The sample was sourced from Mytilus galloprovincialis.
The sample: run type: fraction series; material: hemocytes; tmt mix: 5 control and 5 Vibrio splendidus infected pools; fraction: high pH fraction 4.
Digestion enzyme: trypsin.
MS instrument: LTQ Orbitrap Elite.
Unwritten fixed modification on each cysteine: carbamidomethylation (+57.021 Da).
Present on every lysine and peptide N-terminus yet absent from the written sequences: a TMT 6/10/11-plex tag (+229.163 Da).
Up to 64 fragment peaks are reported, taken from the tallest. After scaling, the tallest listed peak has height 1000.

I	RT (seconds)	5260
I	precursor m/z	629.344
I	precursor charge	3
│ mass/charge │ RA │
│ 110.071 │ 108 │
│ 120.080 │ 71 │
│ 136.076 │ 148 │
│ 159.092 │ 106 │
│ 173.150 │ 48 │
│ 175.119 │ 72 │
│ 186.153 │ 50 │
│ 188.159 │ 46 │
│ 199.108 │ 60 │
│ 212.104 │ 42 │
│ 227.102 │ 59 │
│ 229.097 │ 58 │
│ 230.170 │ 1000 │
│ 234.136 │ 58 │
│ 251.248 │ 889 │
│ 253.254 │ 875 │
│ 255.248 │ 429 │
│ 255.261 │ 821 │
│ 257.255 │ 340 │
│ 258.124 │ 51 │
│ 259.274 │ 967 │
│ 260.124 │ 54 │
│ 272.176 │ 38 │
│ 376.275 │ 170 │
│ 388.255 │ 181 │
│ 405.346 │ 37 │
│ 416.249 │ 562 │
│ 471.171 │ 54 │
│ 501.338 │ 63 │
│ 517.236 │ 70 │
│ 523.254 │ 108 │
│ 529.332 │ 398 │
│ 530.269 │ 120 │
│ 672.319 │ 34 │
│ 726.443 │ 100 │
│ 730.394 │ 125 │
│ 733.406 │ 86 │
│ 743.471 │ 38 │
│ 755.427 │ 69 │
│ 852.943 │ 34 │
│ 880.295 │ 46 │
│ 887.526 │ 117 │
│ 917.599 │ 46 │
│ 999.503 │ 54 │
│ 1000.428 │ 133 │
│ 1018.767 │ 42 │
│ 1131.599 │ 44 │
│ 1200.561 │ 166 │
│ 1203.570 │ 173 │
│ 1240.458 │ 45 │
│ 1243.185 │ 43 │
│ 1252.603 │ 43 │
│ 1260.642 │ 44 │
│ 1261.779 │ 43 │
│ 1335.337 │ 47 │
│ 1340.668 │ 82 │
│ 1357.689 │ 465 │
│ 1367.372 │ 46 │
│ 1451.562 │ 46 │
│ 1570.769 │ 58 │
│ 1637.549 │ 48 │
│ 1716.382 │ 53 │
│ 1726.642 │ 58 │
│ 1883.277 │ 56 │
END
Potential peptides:
  WIPEEDGSPNRK - 0.99
Chemical formula: C78[13C]8H134N20[15N]2O25 | Explained intensity: 33% | Backbone bonds with an ion: 7 of 11 | Protein's organism: Mytilus galloprovincialis | Residues the ladder does not order: E5-D6, G7-S8, P9-R11
Annotated peaks: y1 (376.275), y4 (743.471), y6 (887.526), y8 (1131.599), y9 (1260.642), y10 (1357.689), b1 (416.249), b2 (529.332), b4 (755.427), b6 (999.503), y4-17 (726.443), y10-17 (1340.668), a1 (388.255), a2 (501.338), PEED internal (471.171), imm. W (159.092), whole tag (230.170)